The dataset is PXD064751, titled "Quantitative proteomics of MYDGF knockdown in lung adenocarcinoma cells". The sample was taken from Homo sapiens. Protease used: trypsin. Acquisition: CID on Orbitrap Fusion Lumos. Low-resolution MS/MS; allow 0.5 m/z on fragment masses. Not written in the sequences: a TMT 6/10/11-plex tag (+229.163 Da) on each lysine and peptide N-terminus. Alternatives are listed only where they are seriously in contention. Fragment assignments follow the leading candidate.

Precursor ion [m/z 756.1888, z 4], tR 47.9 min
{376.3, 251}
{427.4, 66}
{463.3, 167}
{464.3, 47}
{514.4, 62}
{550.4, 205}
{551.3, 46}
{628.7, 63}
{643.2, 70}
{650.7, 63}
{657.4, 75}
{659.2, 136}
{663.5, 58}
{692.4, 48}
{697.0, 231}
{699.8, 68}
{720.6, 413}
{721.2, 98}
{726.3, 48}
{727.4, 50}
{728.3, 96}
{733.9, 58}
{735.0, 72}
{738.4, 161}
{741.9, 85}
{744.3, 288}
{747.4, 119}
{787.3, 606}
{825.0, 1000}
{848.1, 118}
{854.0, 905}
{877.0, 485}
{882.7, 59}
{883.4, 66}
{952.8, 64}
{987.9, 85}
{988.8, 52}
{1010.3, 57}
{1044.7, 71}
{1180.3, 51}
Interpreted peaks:
376.3 → y1
463.3 → y2
550.4 → y3
663.5 → y4
825.0 → b10++
952.8 → b13++
987.9 → b14++
1044.7 → b15++
1180.3 → b18++
464.3 → y2 isotope
551.3 → y3 isotope
Putative IDs:
1. VFPDKEVM[Oxidation]LDAALALAAEISSK (prob. 0.90)
PTMs: oxidation on M8
Calculated mass: 3020.7076 Da
Precursor error: +6.1 ppm
Intensity explained: 30%
Organism: Homo sapiens
Neutral mass: 3020.726 Da